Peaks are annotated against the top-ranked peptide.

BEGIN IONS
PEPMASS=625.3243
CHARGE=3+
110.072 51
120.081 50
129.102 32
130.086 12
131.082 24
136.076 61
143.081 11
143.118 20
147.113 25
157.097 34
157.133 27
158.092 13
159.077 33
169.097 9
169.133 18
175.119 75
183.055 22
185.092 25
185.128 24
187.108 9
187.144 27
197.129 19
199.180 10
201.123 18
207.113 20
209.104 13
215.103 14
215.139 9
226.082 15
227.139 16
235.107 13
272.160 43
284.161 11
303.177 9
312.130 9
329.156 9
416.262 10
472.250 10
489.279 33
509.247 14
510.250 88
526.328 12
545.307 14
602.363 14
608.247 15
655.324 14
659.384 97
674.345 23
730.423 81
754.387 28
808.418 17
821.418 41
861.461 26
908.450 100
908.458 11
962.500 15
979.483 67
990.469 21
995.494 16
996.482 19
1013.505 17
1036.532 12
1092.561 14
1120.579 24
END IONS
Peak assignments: 175.119 is y1 +R, 489.279 is y4 +NTV, 602.363 is y5 +L, 659.384 is y6 +G, 730.423 is y7 +A, 861.461 is y8 +M, 962.500 is y9 +T, 1120.579 is y11 +SA, 185.092 is b2 +SP, 284.161 is b3 +V, 655.324 is b6 +FSH, 754.387 is b7 +V, 1013.505 is b10 +SAT, 158.092 is y1-NH3, 472.250 is y4-NH3, 995.494 is b10-H2O, 157.097 is a2, 110.072 is Imm-H, 120.081 is Imm-F
Peptide call: SPVFSHVSATMAGLNTVR
Confidence in the match: almost certain
Not ruled out: none in contention
Molecular formula: C81H132N24O25S
Calculated mass: 1872.9516 Da
Bonds covered: 11 of 17
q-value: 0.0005
Stretches of unproven order: S1-P2, F4-H6, S8-A9, N15-V17

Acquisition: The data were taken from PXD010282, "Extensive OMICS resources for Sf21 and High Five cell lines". Species in the dataset: Spodoptera frugiperda and Trichoplusia ni. Sample details: strain: Sf21; material: cells; extract: tryptic peptides, high pH reversed-phase prefractionated; method: MaxQuant Andromeda peak list, HCD FTMS. The protease here was trypsin. The peak lists were processed by MaxQuant, which moves fragments of known charge to their 1+ m/z.